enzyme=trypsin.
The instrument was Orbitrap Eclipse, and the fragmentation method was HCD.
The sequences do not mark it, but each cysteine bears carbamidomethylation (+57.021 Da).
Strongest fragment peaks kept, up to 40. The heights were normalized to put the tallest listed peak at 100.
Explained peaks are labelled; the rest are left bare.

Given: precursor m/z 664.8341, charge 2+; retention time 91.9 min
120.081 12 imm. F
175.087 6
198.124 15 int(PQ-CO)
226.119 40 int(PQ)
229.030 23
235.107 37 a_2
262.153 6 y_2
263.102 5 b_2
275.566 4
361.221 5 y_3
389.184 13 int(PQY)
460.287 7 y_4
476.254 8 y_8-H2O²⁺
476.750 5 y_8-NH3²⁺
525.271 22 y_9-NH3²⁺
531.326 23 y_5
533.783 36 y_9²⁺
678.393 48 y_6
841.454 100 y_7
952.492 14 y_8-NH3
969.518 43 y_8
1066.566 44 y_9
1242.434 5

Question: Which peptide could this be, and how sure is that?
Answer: DFPQYFAVVSR (very strong, 99%)

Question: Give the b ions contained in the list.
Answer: b2.

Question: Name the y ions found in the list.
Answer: y2, y3, y4, y5, y6, y7, y8 and y9.

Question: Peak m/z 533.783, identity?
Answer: What appears at m/z 533.783 is y_9²⁺, namely the last 9 residues (PQYFAVVSR), charge 2+.

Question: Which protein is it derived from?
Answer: Ankyrin-2 (ANK2, Q01484), residues 1146 to 1156 (shared; other genes: 1).